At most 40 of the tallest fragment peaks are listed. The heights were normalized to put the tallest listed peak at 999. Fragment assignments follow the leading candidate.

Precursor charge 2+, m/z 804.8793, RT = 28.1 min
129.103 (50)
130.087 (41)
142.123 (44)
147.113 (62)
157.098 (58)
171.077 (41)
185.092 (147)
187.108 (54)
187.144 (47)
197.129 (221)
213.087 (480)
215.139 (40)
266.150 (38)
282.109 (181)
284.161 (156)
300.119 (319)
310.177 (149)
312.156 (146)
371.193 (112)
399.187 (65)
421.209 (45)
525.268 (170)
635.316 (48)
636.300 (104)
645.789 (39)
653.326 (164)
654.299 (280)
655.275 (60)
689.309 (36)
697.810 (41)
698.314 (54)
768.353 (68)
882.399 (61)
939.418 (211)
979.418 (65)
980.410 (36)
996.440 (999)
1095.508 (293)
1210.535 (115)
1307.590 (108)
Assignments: y1 +K (147.113), y2 +Y (310.177), y4 +SQ (525.268), y5 +Q (653.326), y6 +D (768.353), y7 +N (882.399), y8 +G (939.418), y9 +G (996.440), y10 +V (1095.508), y11 +D (1210.535), y12 +P (1307.590), y12^2 (654.299), y13^2 +S (697.810), b2 +LT (215.139), y1-H2O (129.103), y1-NH3 (130.087), y3-NH3 (421.209), y5-H2O (635.316), y5-NH3 (636.300), y9-NH3 (979.418), y12-NH3^2 (645.789), b2-H2O (197.129), b3-H2O (284.161), a2 (187.144), int(VG) (157.098), int(SP) (185.092), int(PD) (213.087), int(SPD-H2O) (282.109), int(SPD) (300.119), int(PDV) (312.156), int(SPDV) (399.187), y13^2 isotope (698.314)
Top candidate: LTSPDVGGNDQSQYK
Probability: 99%
Elemental formula: C67H105N19O27
Theoretical neutral mass: 1607.7427 Da
Intensity explained: 92%
Protein: Vasoactive intestinal polypeptide receptor 2 (VIPR2, P41587)
Taxon: Homo sapiens
Stretches of unproven order: L1-T2, S12-Q13

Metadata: The sample under study is from Homo sapiens. Cleaved with trypsin. The experiment used HCD for fragmentation.